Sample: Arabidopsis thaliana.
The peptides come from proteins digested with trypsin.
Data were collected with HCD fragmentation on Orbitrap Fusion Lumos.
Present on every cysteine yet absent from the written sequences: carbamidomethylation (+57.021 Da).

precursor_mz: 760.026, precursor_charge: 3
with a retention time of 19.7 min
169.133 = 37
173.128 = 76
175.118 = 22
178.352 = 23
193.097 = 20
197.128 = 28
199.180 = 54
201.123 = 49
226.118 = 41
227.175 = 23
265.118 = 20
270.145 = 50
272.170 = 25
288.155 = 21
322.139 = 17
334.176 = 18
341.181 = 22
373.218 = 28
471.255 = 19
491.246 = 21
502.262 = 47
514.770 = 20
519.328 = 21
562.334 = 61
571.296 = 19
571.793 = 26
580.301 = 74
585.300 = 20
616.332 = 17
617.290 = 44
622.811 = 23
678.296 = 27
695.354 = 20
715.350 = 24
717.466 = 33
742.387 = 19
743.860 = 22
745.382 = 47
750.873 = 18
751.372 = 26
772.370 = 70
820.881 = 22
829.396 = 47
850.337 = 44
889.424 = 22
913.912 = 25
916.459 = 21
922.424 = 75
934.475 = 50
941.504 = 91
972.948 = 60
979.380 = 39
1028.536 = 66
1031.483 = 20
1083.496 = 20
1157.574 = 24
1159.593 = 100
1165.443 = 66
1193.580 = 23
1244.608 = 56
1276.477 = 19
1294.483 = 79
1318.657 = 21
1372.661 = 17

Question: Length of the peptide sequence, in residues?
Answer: It has 22 residues.

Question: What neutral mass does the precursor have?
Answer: 2277.056 Da, from (m/z − 1.00728) × 3.

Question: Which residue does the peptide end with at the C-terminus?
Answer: Arginine, written R.

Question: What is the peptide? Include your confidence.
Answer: LGYTGENGGGQSESPVKDETPR
Estimated probability: 0.99
Alternatives: none

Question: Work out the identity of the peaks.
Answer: 941.504 [y8] | 922.424 [y18²⁺] | 772.370 [y15²⁺] | 1028.536 [y9] | 972.948 [y19²⁺] | 1244.608 [y11] | 502.262 [y4] | 829.396 [y16²⁺] | 745.382 [y6] | 617.290 [y5] | 373.218 [y3] | 272.170 [y2] | 913.912 [y18-NH3²⁺] | 715.350 [y13²⁺] | 1157.574 [y10] | 622.811 [y11²⁺] | 175.118 [y1] | 820.881 [y16-NH3²⁺] | 743.860 [y14²⁺] | 514.770 [y9²⁺] | 471.255 [y8²⁺] | 334.176 [b3] | 322.139 [GYT internal] | 1372.661 [y12]